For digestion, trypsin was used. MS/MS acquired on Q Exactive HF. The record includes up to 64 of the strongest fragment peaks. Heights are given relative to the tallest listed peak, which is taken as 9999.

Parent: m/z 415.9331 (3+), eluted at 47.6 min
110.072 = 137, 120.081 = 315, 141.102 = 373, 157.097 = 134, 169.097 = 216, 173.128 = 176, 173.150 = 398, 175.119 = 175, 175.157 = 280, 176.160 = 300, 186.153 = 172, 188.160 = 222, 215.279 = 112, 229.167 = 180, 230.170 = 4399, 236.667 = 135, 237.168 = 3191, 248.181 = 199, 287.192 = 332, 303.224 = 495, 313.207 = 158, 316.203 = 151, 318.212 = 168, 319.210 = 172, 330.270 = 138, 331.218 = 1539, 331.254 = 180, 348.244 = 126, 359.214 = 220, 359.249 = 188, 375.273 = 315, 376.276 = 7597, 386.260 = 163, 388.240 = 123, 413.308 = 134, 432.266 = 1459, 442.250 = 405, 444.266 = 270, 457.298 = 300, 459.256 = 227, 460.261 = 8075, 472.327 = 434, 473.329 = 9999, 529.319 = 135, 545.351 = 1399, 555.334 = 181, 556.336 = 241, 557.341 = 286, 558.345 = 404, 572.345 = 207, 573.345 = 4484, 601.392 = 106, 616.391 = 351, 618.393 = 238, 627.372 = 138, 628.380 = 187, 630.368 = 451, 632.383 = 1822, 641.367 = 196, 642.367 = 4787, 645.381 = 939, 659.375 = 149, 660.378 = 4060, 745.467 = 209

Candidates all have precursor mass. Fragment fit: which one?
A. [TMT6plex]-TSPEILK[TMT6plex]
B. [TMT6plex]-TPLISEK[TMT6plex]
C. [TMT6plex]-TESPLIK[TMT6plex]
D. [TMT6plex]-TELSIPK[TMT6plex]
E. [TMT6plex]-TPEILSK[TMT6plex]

Option D. b and y ions with a match: 2 for A, 2 for B, 3 for C, 7 for D and 2 for E.

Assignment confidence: 98%
Marked peaks: 230.170: tag ion, 237.168: y(2)^2, 303.224: a(1), 331.218: b(1), 359.249: y(1)-NH3, 376.276: y(1), 432.266: a(2), 442.250: b(2)-H2O, 460.261: b(2), 473.329: y(2), 545.351: a(3), 555.334: b(3)-H2O, 573.345: b(3), 632.383: a(4), 642.367: b(4)-H2O, 660.378: b(4)